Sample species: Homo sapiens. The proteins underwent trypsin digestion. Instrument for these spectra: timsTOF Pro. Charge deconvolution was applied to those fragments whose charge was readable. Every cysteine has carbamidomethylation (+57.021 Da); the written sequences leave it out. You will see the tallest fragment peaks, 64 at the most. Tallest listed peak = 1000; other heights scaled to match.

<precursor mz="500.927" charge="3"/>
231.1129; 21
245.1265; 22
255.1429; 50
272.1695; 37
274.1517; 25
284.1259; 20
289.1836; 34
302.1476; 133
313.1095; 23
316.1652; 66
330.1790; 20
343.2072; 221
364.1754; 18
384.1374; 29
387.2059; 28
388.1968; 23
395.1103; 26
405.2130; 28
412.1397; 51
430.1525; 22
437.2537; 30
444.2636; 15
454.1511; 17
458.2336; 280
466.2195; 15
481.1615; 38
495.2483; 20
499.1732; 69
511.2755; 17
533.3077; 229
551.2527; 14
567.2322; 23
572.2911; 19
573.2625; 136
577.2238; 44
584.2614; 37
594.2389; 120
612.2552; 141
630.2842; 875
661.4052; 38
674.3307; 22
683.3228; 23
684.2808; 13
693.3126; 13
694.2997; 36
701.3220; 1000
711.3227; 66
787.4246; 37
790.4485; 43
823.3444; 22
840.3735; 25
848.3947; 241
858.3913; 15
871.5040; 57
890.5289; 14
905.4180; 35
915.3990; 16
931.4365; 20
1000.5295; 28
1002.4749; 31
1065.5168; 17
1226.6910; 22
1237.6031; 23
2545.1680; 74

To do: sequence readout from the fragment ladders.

The precursor at m/z 500.927 with charge 3+ has a neutral mass of 1499.759 Da.

y series, C-terminal residue first, counted from water plus a proton (19.018):
y? 289.1836: +270.1658 = a gap of unknown composition
y? 533.3077: +244.1241 = a gap that could be F + P, or L/I + M
y? 661.4052: +128.0975 = K
y? 790.4485: +129.0433 = E
y? 1226.6910: +436.2425 = a gap of unknown composition
Last y ion to whole peptide (MH+): 274.08 = a gap that could be C(+57.02) + N

The b series goes from the N-terminus, and its starting value is a proton (1.007):
b? 412.1397: +411.1324 = a gap of unknown composition
b? 499.1732: +87.0335 = S
b? 612.2552: +113.0820 = L/I
b? 711.3227: +99.0675 = V
b? 840.3735: +129.0508 = E
b? 1065.5168: +225.1433 = a gap that could be K + P

Joining the ladders at b 412.1397 and y 1226.6910: 137.06 = H
Joining the ladders at b 1065.5168 and y 533.3077: 97.05 = P
Joining the ladders at b 1065.5168 and y 289.1836: 147.07 = F

From these steps alone: [gap 274.08]HSLVEKPF[gap 270.1658]. Each L may be isoleucine.

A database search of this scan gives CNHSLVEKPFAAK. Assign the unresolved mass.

274.08 Da is C[Carbamidomethyl]N, whose residues add up to 274.074.
270.1658 Da is AAK, whose residues add up to 270.169.
The peptide's calculated mass is 1499.755 Da.

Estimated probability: 99%
Fragment matches: y5 = 533.31, b5 = 612.26, b5-H2O = 594.24, b4 = 499.17, PFA internal = 316.17, b6 = 711.32, y8-H2O = 871.50, b3 = 412.14, y7 = 790.45, y6 = 661.41, b4-H2O = 481.16, a5 = 584.26, b6-NH3 = 694.30, y3 = 289.18, HSLV internal = 437.25, PFAA internal = 387.21, b3-NH3 = 395.11, b7 = 840.37, y11 = 1226.69, b7-NH3 = 823.34, prec-NH3^3 = 495.25, b9 = 1065.52, KPFA internal = 444.26, b6-H2O = 693.31